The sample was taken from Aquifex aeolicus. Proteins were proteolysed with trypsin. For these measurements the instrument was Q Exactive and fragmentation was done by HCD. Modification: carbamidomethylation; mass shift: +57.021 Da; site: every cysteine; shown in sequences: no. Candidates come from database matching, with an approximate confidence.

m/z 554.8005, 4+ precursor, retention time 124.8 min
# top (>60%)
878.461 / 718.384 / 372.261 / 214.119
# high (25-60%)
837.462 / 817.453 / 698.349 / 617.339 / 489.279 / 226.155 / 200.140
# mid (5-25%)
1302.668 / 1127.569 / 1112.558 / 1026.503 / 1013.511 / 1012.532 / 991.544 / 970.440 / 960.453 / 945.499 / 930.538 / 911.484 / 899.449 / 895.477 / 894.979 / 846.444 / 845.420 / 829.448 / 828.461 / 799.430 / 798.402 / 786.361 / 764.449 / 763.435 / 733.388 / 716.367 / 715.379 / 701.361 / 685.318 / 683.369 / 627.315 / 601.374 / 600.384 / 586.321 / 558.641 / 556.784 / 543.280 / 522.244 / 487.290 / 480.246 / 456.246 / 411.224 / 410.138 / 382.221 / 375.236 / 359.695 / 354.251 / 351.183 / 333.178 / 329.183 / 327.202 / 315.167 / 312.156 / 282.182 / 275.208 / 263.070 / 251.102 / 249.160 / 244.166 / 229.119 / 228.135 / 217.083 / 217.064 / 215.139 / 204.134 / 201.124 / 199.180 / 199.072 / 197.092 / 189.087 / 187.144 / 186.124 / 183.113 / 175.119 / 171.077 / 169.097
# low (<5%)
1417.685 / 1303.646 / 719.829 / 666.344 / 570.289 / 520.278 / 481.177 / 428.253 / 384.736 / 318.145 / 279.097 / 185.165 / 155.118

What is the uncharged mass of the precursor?
2215.173 Da = 4 × (m/z − 1.00728).

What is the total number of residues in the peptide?
Its length is 19 residues.

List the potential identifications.
1) VNITDPTKENLLDYIDPKK 99%

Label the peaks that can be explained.
186.124: a2+, 187.144: internal IT-CO, 189.087: internal TD-CO, 197.092: b2-NH3+, 199.072: internal TD-H2O, 200.140: internal NI-CO, 201.124: internal LD-CO, 214.119: b2+, 215.139: internal IT, 217.083: internal TD, 226.155: internal PK, 228.135: internal NI, 229.119: internal LD, 251.102: internal DY-CO, 275.208: y2+, 279.097: internal DY, 327.202: b3+, 329.183: internal NIT, 354.251: y3-H2O+, 372.261: y3+, 382.221: y6++, 411.224: b4-NH3+, 428.253: b4+, 456.246: internal PTKE, 487.290: y4+, 543.280: b5+, 556.784: b10++, 558.641: y14+++, 570.289: internal PTKEN, 683.369: internal PTKENL, 763.435: y6+, 828.461: y14-H2O++, 837.462: y14++, 878.461: y7+, 894.979: y15++, 895.477: y15++ iso1, 945.499: y16++, 991.544: y8+, 1112.558: b10+